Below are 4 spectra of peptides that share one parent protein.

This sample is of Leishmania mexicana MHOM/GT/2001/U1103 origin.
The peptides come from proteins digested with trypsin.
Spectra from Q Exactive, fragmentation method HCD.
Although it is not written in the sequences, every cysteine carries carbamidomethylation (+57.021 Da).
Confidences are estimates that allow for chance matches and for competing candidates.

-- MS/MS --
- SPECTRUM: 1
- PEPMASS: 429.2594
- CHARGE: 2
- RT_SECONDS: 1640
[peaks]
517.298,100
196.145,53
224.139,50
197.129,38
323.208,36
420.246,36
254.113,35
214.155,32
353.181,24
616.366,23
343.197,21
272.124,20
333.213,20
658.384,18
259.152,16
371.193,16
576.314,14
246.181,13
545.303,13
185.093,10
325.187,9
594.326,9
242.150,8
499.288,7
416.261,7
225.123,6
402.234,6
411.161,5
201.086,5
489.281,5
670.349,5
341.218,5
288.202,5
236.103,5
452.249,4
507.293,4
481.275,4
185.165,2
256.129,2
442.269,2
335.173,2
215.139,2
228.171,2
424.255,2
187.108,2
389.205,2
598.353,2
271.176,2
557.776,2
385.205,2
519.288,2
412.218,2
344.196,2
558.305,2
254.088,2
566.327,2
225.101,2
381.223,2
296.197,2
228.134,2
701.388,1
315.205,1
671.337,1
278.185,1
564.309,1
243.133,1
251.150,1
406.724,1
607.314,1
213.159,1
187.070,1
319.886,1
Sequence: QLVPSSVK, probability 99%
Assignments:
int. PS: 185.09
int. LV-CO: 185.17
int. SV: 187.11
int. VP: 197.13
int. LV: 213.16
a_2: 214.16
b_2-H2O: 224.14
b_2-NH3: 225.12
y_2-H2O: 228.17
b_2: 242.15
y_2: 246.18
int. PSS-H2O: 254.11
y_5++: 259.15
int. PSS: 272.12
y_3-H2O: 315.21
b_3-H2O: 323.21
y_3: 333.21
b_3: 341.22
int. VPSS: 371.19
y_4-H2O: 402.23
y_4: 420.25
y_5-H2O: 499.29
b_5-H2O: 507.29
y_5: 517.30
b_6-H2O: 594.33
y_6-H2O: 598.35
y_6: 616.37

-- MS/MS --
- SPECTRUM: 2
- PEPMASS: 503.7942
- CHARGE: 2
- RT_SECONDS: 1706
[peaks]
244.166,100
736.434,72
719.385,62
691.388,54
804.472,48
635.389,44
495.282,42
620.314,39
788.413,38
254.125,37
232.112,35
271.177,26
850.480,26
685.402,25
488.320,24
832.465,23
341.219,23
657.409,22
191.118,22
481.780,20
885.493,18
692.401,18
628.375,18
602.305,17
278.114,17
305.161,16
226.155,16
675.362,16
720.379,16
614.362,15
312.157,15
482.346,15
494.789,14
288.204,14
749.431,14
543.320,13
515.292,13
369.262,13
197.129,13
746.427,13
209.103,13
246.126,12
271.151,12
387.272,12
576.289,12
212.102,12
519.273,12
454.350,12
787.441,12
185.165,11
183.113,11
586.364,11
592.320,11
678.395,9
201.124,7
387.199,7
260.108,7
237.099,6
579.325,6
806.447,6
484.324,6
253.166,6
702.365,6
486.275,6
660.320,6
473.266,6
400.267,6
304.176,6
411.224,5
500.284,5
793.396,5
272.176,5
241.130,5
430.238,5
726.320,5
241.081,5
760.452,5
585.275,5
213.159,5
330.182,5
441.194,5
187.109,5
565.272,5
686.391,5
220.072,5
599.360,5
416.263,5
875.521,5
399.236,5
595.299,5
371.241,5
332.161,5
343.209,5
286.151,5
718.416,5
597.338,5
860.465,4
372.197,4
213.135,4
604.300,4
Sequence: NRTFTVIR, probability 99%
Assignments:
b_2-NH3: 254.13
b_2: 271.15
y_2-NH3: 271.18
y_2: 288.20
y_3-H2O: 369.26
b_3: 372.20
y_3: 387.27
y_4: 488.32
precursor-H2O++: 494.79
precursor-NH3++: 495.28
b_4: 519.27
a_5: 592.32
b_5-H2O: 602.31
b_5: 620.31
y_5: 635.39
a_6: 691.39
b_6-NH3: 702.37
y_6-H2O: 718.42
b_6: 719.39
y_6: 736.43
a_7: 804.47
b_7: 832.47
y_7-NH3: 875.52
Apparently also in the isolation window: AFCLDRPK, 2+, precursor 503.76. Ions: y_2 244.17, y_3 400.27, y_4 515.29, y_5 628.38, y_6 788.41

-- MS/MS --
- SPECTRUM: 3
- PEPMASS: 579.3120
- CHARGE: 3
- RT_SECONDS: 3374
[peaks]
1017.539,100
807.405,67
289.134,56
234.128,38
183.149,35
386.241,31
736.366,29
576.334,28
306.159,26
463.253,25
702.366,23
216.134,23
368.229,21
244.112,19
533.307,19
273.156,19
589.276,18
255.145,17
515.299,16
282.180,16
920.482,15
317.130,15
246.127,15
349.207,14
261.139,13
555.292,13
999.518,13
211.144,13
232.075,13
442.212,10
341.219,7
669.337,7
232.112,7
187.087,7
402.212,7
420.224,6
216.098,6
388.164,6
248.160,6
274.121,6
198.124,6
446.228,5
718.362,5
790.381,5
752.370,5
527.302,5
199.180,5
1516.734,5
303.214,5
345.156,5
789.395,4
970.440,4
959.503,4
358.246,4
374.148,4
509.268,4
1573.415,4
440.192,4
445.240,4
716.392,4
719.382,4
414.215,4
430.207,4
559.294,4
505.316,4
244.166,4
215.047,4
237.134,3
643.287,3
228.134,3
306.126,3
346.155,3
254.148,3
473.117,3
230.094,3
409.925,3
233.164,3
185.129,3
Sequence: WFGSKIPIACLNTTK, probability 99%
Assignments:
int. IP-CO: 183.15
int. IA: 185.13
int. SK-H2O: 198.12
int. IP: 211.14
int. NT: 216.10
int. SK: 216.13
int. LN: 228.13
int. AC: 232.08
int. CL-CO: 246.13
y_2: 248.16
int. GSK-H2O: 255.15
int. GSK: 273.16
int. CL: 274.12
int. PIA: 282.18
a_2: 306.16
int. IAC: 345.16
y_3: 349.21
int. GSKI: 386.24
int. CLN: 388.16
int. FGSK: 420.22
int. PIAC: 442.21
y_4-H2O: 445.24
y_4-NH3: 446.23
y_4: 463.25
y_9++: 509.27
int. PIACL: 555.29
y_5: 576.33
b_5-NH3: 589.28
int. PIACLN: 669.34
b_6-NH3: 702.37
y_6-H2O: 718.36
b_6: 719.38
y_6: 736.37
y_7-H2O: 789.40
y_7-NH3: 790.38
y_7: 807.41
y_8: 920.48
y_9-H2O: 999.52
y_9: 1017.54

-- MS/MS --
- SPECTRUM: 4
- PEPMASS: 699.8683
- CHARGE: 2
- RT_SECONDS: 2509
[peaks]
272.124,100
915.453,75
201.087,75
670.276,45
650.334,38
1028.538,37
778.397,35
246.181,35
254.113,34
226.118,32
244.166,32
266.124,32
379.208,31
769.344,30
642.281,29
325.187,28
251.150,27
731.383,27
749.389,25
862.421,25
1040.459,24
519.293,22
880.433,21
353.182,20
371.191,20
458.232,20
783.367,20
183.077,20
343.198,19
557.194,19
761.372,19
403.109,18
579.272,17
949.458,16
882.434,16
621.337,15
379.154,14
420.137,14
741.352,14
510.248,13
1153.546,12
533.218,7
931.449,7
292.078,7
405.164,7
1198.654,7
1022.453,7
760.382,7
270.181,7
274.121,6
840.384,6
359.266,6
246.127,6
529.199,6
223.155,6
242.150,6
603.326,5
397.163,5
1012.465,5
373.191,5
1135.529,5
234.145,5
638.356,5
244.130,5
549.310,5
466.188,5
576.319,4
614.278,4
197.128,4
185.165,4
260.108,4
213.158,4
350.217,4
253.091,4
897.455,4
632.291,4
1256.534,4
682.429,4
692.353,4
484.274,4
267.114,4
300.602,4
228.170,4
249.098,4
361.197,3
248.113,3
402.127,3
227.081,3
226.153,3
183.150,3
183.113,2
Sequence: EAAVLHQMCLVK, probability 99%
Assignments:
b_2-H2O: 183.08
int. VL-CO: 185.17
b_2: 201.09
int. VL: 213.16
int. LH-CO: 223.16
y_2-H2O: 228.17
int. AAV: 242.15
a_3: 244.13
int. CL-CO: 246.13
y_2: 246.18
int. LH: 251.15
b_3-H2O: 254.11
int. QM: 260.11
int. HQ: 266.12
b_3: 272.12
int. CL: 274.12
int. MC: 292.08
a_4: 343.20
int. VLH: 350.22
b_4-H2O: 353.18
y_3: 359.27
b_4: 371.19
int. CLV: 373.19
int. LHQ: 379.21
int. HQM: 397.16
int. MCL: 405.16
int. QMC: 420.14
y_7++: 458.23
b_5: 484.27
int. LHQM: 510.25
y_4: 519.29
int. QMCL: 533.22
int. HQMC: 557.19
b_6-H2O: 603.33
b_6: 621.34
y_5: 650.33
b_7-H2O: 731.38
b_7: 749.39
y_6-NH3: 761.37
y_6: 778.40
b_8-H2O: 862.42
b_8: 880.43
y_7: 915.45
a_9: 1012.47
b_9-H2O: 1022.45
y_8: 1028.54
b_9: 1040.46
b_10-H2O: 1135.53
b_10: 1153.55
y_10: 1198.65

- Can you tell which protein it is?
  Putative 60S ribosomal protein L9 (LMXM_21_1050, E9AV89).

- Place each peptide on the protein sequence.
  NRTFTVIR (51-58), WFGSKIPIACLNTTK (59-73), QLVPSSVK (123-130), EAAVLHQMCLVK (156-167).

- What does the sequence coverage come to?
  The peptides include 43 of the 190 residues of the protein (23%).